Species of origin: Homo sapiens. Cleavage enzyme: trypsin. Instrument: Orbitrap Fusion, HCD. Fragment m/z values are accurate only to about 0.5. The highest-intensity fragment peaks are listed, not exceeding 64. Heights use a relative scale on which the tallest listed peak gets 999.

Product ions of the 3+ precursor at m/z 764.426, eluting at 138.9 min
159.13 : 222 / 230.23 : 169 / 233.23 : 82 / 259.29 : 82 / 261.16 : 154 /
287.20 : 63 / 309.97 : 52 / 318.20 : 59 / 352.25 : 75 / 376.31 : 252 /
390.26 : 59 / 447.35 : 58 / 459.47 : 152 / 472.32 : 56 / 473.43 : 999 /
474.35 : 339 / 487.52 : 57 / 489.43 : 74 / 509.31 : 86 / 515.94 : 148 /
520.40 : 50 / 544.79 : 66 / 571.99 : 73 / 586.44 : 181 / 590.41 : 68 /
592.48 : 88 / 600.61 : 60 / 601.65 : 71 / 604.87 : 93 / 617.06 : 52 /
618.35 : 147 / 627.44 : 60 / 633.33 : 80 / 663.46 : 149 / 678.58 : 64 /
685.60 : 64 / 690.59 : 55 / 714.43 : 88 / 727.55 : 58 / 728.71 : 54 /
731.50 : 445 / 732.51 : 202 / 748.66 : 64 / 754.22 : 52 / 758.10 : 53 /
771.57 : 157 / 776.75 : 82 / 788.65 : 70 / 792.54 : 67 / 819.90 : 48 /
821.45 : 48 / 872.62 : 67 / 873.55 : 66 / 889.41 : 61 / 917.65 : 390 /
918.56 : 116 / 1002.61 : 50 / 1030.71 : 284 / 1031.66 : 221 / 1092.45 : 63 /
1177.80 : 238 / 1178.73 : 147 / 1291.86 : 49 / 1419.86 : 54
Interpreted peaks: 376.31 is y1, 473.43 is y2, 586.44 is y3, 771.57 is y5, 872.62 is y6, 390.26 is b1, 618.35 is b3, 731.50 is b4, 917.65 is b5, 459.47 is b5^2+, 1030.71 is b6, 515.94 is b6^2+, 1177.80 is b7, 1419.86 is b9, 590.41 is a3, 1002.61 is a6, 714.43 is y4 or b4-NH3, 159.13 is imm(W), 474.35 is y2 isotope, 732.51 is b4 isotope, 918.56 is b5 isotope, 1031.66 is b6 isotope, 1178.73 is b7 isotope
Ranking:
  [+229.1629]-C[+57.0215]NNLWLFLETGQLPK[+229.1629] (99%)
Modifications: a TMT 6/10/11-plex tag on the N-terminus, carbamidomethylation on C1 and a TMT 6/10/11-plex tag on K15
Chemical formula: C100[13C]8H169N23[15N]2O27S
Bonds covered: 11 of 14
Residues the ladder does not order: L8-E9, G11-Q12